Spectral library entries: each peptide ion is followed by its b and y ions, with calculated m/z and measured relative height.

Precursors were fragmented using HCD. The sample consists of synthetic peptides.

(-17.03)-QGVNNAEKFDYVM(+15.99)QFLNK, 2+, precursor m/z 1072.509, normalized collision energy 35
147.11	18	y1
261.16	76	y2
268.13	10	b3
374.24	33	y3
382.17	23	b4
486.23	2	b9 2+
496.22	63	b5
521.31	31	y4
543.75	6	b10 2+
567.25	100	b6
587.28	1	y9 2+
625.28	5	b11 2+
649.37	13	y5
674.81	5	b12 2+
696.29	17	b7
748.33	2	b13 2+
796.40	13	y6
824.39	2	b8
885.89	1	b15 2+
895.47	5	y7
971.46	14	b9
988.48	1	y16 2+
1058.53	7	y8
1086.49	37	b10
1173.56	6	y9
1249.55	18	b11
1320.63	13	y10
1348.62	10	b12
1448.72	7	y11
1495.65	3	b13
1577.77	3	y12
1623.71	2	b14
1648.80	1	y13

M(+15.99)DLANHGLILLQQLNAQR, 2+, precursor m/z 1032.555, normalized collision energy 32
175.12	24	y1
263.07	17	b2
303.18	6	y2
374.21	11	y3
376.15	28	b3
447.19	10	b4
488.26	18	y4
561.23	9	b5
601.34	15	y5
698.29	23	b6
729.40	23	y6
752.44	26	y13 2+
755.31	13	b7
809.46	9	y14 2+
844.98	6	y15 2+
857.46	45	y7
868.40	22	b8
901.52	29	y16 2+
959.04	5	y17 2+
970.54	55	y8
981.48	16	b9
1083.63	81	y9
1094.57	12	b10
1196.71	55	y10
1207.65	7	b11
1309.80	26	y11
1335.71	4	b12
1366.82	100	y12
1463.77	3	b13
1503.88	23	y13
1617.92	12	y14
1688.96	8	y15

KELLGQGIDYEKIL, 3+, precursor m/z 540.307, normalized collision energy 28
132.10	39	y1
187.14	2	y3 2+
245.19	12	y2
258.14	9	b2
333.20	6	y5 2+
335.20	11	b6 2+
363.71	19	b7 2+
371.23	15	b3
373.28	11	y3
390.71	9	y6 2+
447.25	4	y7 2+
477.77	3	b9 2+
484.31	29	b4
502.32	19	y4
541.33	12	b5
665.39	24	y5
669.39	19	b6
687.87	6	b12 2+
726.41	100	b7
744.41	22	b13 2+
745.91	3	y13 2+
780.41	77	y6
839.50	10	b8
950.52	10	y8
954.53	7	b9
1246.63	7	b11

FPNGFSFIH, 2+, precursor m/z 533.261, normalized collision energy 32
156.08	100	y1
245.13	13	b2
269.16	17	y2
359.17	3	b3
416.19	5	b4
416.23	3	y3
459.73	78	y8 2+
503.26	18	y4
563.26	2	b5
707.35	31	y6
797.36	4	b7
821.39	47	y7
910.45	2	b8
918.45	13	y8

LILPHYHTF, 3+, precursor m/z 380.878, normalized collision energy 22
166.09	100	y1
227.18	7	b2
267.13	2	y2
352.66	7	y5 2+
401.19	22	y6 2+
457.73	18	y7 2+
514.27	10	y8 2+
567.26	2	y4
704.32	2	y5
801.37	10	y6

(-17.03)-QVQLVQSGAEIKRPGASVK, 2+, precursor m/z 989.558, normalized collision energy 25
211.11	3	b2
333.21	5	y3
339.17	73	b3
452.25	100	b4
551.32	64	b5
558.32	47	y6
650.37	13	y13 2+
679.38	5	b6
714.43	52	y7
763.94	29	y15 2+
766.41	9	b7
820.48	21	y16 2+
842.52	16	y8
866.97	8	b17 2+
884.51	8	y17 2+
894.47	8	b9
916.50	26	b18 2+
955.60	28	y9
1023.51	8	b10
1084.65	15	y10
1155.68	6	y11
1212.71	26	y12
1299.74	43	y13
1420.79	28	b13
1427.80	41	y14
1526.86	12	y15

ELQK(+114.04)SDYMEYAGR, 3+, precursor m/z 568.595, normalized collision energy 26
175.12	2	y1
232.14	14	y2
233.62	6	y4 2+
243.13	7	b2
298.15	1	y5 2+
303.18	29	y3
363.67	11	y6 2+
371.19	4	b3
445.20	8	y7 2+
466.24	76	y4
489.73	1	b7 2+
546.23	2	y9 2+
555.25	3	b8 2+
595.28	100	y5
613.33	1	b4
619.77	1	b9 2+
667.30	24	y10 2+
726.32	38	y6
731.33	12	y11 2+
787.87	1	y12 2+
815.39	3	b6
889.39	8	y7
978.45	7	b7
1004.41	3	y8
1091.45	8	y9
1109.49	2	b8
1238.54	2	b9

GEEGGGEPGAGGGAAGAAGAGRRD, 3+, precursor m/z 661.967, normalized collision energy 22
187.07	12	b2
316.11	5	b3
373.14	2	b4
430.16	4	b5
487.18	2	b6
572.28	4	y14 2+
607.80	2	y15 2+
616.22	15	b7
636.31	3	y16 2+
684.84	100	y17 2+
749.36	5	y18 2+
777.87	8	y19 2+
806.38	10	y20 2+
834.89	20	y21 2+
899.41	6	y22 2+